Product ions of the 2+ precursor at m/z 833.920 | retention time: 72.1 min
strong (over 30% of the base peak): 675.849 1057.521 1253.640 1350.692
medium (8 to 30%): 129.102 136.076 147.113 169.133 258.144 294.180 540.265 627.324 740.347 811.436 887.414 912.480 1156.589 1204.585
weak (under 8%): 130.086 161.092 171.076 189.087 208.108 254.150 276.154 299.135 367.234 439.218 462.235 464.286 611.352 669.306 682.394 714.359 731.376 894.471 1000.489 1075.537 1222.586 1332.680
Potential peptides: {"TSQPPVGLFAETYEK": "confident, 99%"}
Mods: none; Elemental formula: C76H115N17O25; Calculated mass: 1665.8250 Da; From protein: DegV family protein (IGS65_005035, A0AAX1JZH6); Location: 62-76; Measured neutral mass: 1665.825 Da; Stretches of unproven order: T1-S2
Identified fragments: 675.849 y12 2+ | 1350.692 y12 | 1253.640 y11 | 1057.521 y9 | 887.414 y7 | 540.265 y4 | 294.180 int PPV | 136.076 Imm-Y | 627.324 y11 2+ | 1156.589 y10 | 147.113 y1 | 740.347 y6 | 129.102 y1-H2O | 258.144 y2-H2O | 299.135 b3-H2O | 171.076 b2-H2O | 669.306 y5 | 1000.489 y8 | 276.154 y2 | 439.218 y3 | 464.286 int PPVGL | 130.086 y1-NH3 | 611.352 int PPVGLF | 1332.680 y12-H2O | 254.150 int PVG | 367.234 int PVGL | 189.087 b2 | 161.092 a2

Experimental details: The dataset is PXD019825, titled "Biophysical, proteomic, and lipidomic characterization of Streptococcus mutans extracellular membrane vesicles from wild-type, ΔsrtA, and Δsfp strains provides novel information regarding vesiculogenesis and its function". organism=Streptococcus mutans serotype C. Sample details: material: cytoplasmic membrane; medium: Terleckyj defined medium; genotype: sfp deletion. Digestion was done with trypsin. The data come from Q Exactive HF.